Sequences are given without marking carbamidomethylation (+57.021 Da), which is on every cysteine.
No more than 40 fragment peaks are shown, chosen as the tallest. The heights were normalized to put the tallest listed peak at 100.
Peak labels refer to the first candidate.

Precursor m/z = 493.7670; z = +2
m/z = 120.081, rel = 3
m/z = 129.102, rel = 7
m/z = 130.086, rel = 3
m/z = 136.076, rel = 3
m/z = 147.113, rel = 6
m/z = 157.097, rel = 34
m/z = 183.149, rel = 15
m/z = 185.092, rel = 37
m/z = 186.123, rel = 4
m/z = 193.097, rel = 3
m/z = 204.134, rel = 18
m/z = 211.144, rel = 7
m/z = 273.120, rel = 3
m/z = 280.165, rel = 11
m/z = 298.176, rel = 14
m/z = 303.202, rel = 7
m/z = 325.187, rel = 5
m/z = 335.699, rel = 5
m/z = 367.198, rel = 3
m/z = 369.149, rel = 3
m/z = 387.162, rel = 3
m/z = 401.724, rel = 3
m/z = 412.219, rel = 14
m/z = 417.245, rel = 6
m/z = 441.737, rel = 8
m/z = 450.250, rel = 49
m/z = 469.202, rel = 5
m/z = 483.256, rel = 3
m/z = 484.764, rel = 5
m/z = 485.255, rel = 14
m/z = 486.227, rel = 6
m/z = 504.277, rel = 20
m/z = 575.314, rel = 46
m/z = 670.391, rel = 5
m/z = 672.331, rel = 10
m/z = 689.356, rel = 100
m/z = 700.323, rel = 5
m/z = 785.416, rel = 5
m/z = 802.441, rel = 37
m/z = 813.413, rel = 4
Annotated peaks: 129.102 y1-H2O+ | 130.086 y1-NH3+ | 147.113 y1+ | 157.097 a2+ | 183.149 internal PI-CO | 185.092 b2+ | 186.123 y2-H2O+ | 204.134 y2+ | 211.144 internal PI | 273.120 internal NAS | 280.165 b3-H2O+ | 298.176 b3+ | 303.202 y3+ | 325.187 internal PIN | 387.162 internal NASN | 401.724 y8++ | 412.219 b4+ | 417.245 y4+ | 441.737 y9-NH3++ | 450.250 y9++ | 483.256 b5+ | 484.764 parent-H2O++ | 485.255 parent-NH3++ | 504.277 y5+ | 575.314 y6+ | 672.331 y7-NH3+ | 689.356 y7+ | 785.416 y8-NH3+ | 802.441 y8+
Potential peptides:
  SPINASNVGK - 0.99
Formula: C41H71N13O15
Monoisotopic mass: 985.5193 Da
Mass error: +0.2 ppm
Measured neutral mass: 985.519 Da

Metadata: Synthetic tryptic peptides representing human proteins were made in pools of about 1,000 peptides and measured by LC-MS/MS. Runs differ by peptide pool and by fragmentation method (HCD, CID, ETD, EThCD), to build a spectral library for deep-learning spectrum prediction. The sample: run type: standard; material: synthetic tryptic peptide pool. Measured on Orbitrap Fusion ETD (HCD). Material: synthetic peptides.